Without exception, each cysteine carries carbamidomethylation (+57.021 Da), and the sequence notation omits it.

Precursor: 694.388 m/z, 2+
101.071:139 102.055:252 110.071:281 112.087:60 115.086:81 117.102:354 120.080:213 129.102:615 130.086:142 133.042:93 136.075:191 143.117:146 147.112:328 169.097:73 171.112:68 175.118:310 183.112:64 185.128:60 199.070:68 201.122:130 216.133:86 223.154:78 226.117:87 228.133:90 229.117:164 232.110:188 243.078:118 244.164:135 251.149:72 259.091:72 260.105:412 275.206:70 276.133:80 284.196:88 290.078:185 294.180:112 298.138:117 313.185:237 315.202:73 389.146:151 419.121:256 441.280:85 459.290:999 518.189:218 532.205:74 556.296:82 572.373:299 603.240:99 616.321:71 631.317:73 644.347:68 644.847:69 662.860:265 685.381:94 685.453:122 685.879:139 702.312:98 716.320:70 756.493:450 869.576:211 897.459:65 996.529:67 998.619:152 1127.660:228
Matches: no confident match
Observed mass: 1386.761 Da

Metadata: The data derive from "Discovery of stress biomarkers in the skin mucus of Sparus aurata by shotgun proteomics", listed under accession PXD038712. The sample was sourced from Sparus aurata. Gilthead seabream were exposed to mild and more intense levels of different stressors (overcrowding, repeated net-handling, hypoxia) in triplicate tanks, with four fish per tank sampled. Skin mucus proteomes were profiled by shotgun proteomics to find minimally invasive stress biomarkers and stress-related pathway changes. Sample details: material: skin mucus; treatment: hypoxia. The protein sample was treated with trypsin for digestion. Data acquired on Q Exactive.